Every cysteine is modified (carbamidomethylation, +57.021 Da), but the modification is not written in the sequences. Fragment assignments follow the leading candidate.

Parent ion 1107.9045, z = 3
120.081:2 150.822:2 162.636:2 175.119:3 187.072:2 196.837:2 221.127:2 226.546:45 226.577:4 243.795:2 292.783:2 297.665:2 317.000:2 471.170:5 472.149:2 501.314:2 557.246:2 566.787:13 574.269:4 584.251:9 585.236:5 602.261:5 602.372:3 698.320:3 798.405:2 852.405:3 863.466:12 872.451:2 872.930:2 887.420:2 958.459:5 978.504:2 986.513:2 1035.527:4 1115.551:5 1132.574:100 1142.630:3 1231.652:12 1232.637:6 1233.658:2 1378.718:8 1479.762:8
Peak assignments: {"y(1) +R": 175.119, "y(4) +LVN": 501.314, "y(5) +T": 602.372, "y(7) +FN": 863.466, "y(8) +D": 978.504, "y(9) +G": 1035.527, "y(10) +P": 1132.574, "y(10)++": 566.787, "y(11) +V": 1231.652, "y(12) +F": 1378.718, "y(13) +T": 1479.762, "b(2) +EG": 187.072, "b(6)": 602.261, "b(9) +ITA": 887.420, "b(10) +A": 958.459, "b(17)++": 872.451, "y(10)-NH3": 1115.551, "b(5)-H2O": 471.170, "b(5)-NH3": 472.149, "b(6)-H2O": 584.251, "b(6)-NH3": 585.236, "b(7)-NH3": 698.320, "a(6)": 574.269, "F immonium": 120.081}
Sequence: EGMGNIITAALKQLGMDVTFVPGDFNTLVNR
Match probability: 0.99
Modified residues: none; Molecular formula: C146H237N39O45S2; Precursor error: +0.6 ppm; Share of listed intensity explained: 72%; Cleavages seen: 15 of 30; Protein match: ABC-type dipeptide transport system, periplasmic component (Ferpe_1837, H9UEE5); Location: 416-446; Observed mass: 3320.692 Da; Stretches of unproven order: E1-G2, M3-I6, I7-A9, L11-D17, F25-N26, L28-N30

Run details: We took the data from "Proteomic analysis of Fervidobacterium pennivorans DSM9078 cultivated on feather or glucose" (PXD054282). The sample under study is from Fervidobacterium pennivorans DSM 9078. The sample: strain: DSM 9078; genome: CP003260. Enzymatic digestion was performed using trypsin. These spectra were measured on Orbitrap Exploris 480.